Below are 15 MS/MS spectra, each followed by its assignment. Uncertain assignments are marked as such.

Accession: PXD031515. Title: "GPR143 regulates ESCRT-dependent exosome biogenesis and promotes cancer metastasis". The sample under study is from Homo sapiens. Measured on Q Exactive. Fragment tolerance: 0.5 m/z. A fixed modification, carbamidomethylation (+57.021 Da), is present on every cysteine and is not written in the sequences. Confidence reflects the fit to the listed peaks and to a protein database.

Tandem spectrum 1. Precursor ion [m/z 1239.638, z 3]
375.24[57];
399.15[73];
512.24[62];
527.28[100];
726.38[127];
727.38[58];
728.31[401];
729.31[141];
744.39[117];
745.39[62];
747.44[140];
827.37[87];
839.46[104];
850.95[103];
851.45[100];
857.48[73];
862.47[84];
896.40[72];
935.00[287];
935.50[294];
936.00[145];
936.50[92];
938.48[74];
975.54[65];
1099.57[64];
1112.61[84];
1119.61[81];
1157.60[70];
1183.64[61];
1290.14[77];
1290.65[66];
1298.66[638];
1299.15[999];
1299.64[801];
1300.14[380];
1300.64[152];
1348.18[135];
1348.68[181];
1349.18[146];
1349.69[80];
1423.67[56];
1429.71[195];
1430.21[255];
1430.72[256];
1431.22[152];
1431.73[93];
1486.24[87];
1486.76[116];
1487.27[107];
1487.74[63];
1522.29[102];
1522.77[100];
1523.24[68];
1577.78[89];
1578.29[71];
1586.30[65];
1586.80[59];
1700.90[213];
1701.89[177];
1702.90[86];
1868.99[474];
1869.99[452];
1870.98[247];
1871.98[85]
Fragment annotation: none
What it could be: no confident match

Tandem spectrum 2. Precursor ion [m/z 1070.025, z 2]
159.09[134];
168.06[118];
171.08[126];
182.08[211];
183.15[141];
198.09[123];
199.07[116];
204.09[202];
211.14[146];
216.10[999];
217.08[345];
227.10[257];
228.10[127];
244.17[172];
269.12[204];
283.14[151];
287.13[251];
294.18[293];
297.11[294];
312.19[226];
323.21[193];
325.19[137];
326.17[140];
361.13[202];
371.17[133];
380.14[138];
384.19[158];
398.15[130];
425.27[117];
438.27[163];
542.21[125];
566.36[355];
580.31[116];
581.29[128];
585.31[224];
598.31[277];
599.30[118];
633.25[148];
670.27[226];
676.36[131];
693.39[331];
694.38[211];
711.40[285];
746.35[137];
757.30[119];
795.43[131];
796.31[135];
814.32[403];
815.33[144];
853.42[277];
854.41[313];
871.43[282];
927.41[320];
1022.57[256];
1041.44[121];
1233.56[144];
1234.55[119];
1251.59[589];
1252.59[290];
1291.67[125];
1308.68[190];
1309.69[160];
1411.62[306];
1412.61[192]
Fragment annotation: none
What it could be: unidentified

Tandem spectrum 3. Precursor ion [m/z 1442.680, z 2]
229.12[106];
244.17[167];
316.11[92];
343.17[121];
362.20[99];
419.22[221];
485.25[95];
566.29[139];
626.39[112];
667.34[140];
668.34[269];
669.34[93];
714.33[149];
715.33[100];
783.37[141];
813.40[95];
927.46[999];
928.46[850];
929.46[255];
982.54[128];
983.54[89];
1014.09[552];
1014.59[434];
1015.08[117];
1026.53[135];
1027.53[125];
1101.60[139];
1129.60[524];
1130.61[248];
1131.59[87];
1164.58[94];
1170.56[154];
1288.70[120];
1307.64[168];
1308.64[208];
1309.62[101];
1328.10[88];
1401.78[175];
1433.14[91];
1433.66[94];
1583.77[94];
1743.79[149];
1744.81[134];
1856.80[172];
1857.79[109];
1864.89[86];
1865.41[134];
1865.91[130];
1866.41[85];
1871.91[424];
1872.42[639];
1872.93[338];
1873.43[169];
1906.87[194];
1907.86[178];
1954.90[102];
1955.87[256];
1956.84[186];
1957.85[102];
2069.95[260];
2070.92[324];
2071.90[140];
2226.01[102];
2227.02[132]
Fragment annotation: none
What it could be: no confident match

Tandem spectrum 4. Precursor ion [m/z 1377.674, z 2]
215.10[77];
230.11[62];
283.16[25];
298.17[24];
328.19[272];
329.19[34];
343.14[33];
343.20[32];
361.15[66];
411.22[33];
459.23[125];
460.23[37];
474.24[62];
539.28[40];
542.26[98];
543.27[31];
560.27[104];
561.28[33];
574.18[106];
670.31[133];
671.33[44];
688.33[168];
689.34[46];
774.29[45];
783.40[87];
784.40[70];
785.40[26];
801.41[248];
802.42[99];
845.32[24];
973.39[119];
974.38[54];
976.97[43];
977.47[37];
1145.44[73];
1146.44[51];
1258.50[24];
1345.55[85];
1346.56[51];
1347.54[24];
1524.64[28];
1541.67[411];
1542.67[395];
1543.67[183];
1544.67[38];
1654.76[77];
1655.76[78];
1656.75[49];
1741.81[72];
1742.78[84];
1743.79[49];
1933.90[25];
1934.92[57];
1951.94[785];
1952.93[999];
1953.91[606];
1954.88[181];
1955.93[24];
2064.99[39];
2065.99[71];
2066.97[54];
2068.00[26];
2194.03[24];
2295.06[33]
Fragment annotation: none
What it could be: no reliable match

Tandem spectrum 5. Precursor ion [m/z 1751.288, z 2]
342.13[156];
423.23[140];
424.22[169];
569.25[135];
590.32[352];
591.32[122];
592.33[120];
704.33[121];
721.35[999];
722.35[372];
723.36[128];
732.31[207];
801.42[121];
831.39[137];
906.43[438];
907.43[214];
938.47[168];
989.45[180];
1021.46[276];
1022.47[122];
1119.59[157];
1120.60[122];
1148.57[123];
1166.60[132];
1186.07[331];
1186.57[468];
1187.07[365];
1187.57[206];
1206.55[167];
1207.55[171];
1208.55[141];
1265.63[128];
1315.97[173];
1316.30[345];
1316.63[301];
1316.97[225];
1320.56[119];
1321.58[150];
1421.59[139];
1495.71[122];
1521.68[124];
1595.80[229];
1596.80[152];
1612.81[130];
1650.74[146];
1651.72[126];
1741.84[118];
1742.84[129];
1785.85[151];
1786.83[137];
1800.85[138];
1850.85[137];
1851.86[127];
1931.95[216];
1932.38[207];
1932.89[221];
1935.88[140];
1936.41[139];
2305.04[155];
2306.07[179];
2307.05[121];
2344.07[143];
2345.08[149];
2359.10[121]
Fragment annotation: none
What it could be: not identified

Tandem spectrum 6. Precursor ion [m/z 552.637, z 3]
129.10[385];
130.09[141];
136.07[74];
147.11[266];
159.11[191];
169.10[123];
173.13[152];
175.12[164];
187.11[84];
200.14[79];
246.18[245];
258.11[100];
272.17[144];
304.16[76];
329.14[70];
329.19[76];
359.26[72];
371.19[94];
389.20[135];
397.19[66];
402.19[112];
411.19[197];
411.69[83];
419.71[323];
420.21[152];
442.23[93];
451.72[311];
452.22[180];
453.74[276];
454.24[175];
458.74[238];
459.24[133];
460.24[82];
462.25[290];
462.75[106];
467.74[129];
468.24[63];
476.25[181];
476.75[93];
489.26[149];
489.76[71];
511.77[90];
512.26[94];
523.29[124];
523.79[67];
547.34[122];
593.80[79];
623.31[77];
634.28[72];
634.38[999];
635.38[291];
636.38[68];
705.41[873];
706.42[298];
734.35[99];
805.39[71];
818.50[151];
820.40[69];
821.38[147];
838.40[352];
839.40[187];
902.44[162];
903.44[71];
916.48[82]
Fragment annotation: none
What it could be: no confident match

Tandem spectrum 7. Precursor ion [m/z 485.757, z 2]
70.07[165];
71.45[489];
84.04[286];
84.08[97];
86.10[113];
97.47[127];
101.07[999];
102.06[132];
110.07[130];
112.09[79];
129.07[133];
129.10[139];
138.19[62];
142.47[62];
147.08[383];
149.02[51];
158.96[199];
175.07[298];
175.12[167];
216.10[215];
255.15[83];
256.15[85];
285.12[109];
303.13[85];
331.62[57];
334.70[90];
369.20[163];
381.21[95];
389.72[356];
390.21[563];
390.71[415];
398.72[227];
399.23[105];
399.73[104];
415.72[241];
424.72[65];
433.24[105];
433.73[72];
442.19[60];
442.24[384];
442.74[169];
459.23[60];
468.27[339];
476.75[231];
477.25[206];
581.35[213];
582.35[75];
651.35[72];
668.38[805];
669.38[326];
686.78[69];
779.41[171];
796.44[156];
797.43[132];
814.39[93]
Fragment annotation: none
What it could be: not identified

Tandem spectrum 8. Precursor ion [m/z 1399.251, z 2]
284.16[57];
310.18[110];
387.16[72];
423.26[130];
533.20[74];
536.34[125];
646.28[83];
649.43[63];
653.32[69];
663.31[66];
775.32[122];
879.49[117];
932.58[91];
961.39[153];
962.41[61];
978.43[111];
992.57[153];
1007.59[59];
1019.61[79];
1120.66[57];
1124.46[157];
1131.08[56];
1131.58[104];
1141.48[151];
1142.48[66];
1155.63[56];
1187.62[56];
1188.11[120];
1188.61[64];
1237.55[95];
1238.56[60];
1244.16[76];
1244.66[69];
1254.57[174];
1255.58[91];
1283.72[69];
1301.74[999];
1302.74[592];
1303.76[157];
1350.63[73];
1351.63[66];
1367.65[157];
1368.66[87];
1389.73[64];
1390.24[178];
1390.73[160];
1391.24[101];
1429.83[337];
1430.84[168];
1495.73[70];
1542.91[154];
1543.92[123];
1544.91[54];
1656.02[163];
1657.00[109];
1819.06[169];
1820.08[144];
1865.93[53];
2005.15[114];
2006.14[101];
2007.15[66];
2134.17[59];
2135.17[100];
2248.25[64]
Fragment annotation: none
What it could be: none found

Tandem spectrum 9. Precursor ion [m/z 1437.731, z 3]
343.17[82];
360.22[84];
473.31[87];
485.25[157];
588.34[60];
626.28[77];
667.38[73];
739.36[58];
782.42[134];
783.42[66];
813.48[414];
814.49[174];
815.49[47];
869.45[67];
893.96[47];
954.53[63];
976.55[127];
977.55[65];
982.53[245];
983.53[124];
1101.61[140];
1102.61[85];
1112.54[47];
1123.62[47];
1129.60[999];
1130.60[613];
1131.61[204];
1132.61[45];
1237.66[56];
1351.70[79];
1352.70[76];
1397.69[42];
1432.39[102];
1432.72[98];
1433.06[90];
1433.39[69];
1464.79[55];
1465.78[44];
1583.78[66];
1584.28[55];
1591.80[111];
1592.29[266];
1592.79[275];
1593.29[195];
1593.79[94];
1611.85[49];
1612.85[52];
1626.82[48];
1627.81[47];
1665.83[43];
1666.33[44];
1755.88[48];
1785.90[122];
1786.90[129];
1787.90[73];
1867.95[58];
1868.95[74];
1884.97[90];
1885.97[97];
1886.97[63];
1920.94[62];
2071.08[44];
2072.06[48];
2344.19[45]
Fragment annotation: none
What it could be: unassigned

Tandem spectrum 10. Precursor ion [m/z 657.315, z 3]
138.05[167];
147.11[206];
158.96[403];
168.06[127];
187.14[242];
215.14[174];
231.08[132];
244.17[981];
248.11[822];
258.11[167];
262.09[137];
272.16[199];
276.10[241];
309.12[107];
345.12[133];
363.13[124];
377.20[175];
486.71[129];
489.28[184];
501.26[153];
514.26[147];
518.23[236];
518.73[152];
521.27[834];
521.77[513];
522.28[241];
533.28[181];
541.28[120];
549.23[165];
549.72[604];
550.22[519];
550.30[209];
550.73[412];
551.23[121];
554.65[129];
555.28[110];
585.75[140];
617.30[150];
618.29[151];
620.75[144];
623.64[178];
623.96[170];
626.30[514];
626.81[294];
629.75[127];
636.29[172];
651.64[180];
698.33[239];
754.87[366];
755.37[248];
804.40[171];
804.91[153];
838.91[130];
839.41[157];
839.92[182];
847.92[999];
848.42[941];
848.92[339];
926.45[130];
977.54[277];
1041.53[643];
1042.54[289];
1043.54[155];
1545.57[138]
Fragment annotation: 138.05 is y(2)^2+ | 147.11 is y(1) | 258.11 is y(2)-NH3 | 309.12 is b(5)^2+ | 489.28 is b(4) | 521.27 is b(9)^2+ | 550.22 is y(10)^2+ | 555.28 is y(5)-H2O | 585.75 is b(10)^2+ | 617.30 is b(5) | 626.30 is b(11)-H2O^2+ | 651.64 is precursor-H2O^3+ | 847.92 is y(15)^2+ | 848.42 is b(15)^2+ | 1041.53 is b(9)
What it could be:
  EM(+15.99)DPKS(+79.97)SGIEVQGLQKK (very low)
  EM(+15.99)DPKSS(+79.97)GIEVQGLQKK (very low)

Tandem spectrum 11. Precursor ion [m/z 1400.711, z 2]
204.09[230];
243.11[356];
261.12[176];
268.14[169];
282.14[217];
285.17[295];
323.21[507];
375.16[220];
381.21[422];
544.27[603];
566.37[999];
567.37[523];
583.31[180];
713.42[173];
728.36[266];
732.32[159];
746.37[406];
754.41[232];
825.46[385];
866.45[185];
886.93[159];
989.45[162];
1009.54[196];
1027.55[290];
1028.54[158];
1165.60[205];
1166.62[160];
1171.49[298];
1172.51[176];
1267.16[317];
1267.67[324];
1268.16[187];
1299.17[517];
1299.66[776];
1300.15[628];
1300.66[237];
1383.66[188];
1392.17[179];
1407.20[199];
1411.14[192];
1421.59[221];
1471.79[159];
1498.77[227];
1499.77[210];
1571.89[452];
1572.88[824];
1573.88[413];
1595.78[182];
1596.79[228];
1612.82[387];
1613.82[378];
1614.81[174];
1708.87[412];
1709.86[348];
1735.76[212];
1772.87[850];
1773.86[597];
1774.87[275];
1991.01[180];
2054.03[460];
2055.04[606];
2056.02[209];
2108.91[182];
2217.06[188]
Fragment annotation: none
What it could be: none found

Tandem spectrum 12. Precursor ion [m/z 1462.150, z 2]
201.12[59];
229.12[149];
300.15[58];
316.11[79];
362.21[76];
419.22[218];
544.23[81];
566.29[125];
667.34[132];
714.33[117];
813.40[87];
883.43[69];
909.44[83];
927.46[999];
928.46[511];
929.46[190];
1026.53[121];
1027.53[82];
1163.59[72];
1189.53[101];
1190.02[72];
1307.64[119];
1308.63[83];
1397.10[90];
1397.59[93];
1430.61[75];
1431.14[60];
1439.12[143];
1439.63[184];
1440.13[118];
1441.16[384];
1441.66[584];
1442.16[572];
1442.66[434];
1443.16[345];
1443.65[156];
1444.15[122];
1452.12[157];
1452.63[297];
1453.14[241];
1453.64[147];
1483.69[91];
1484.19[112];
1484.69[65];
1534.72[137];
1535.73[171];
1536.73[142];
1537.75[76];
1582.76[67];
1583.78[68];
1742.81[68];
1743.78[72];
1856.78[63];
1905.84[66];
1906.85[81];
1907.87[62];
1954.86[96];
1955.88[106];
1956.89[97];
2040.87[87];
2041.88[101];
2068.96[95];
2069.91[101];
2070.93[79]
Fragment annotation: none
What it could be: no reliable match

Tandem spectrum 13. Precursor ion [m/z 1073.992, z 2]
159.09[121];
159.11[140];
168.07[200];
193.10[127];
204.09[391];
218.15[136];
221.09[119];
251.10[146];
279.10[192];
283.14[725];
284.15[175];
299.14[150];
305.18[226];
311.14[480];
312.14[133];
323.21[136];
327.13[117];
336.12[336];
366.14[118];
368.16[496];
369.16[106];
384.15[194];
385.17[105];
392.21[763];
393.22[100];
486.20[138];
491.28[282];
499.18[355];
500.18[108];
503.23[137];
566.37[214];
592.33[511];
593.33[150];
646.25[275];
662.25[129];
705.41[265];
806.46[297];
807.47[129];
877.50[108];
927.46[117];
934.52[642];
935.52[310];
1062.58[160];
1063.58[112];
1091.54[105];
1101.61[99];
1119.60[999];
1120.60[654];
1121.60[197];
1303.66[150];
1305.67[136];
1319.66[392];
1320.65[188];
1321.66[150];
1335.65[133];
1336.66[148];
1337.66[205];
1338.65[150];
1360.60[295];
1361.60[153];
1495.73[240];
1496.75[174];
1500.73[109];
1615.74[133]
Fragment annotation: none
What it could be: unidentified

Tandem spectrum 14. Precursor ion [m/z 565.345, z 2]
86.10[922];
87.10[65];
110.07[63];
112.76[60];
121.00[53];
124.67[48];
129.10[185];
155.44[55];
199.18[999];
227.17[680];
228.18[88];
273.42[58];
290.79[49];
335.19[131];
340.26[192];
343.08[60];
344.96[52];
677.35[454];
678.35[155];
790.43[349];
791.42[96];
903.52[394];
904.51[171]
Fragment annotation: none
What it could be: unassigned

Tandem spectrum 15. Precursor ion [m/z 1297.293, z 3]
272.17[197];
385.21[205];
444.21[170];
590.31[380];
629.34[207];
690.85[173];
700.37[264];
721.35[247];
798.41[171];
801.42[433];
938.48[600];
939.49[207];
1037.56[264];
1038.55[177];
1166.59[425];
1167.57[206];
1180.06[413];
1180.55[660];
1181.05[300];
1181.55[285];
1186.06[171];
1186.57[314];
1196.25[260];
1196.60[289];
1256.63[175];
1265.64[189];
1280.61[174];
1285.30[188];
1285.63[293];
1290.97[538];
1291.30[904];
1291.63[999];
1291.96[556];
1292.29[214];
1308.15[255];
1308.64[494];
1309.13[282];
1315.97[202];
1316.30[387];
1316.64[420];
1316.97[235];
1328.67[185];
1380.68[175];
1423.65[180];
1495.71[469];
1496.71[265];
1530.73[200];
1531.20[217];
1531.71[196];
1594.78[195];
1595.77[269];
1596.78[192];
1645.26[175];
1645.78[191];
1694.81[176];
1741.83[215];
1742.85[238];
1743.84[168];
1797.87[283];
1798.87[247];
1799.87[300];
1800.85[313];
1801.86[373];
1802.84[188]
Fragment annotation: none
What it could be: no peptide assigned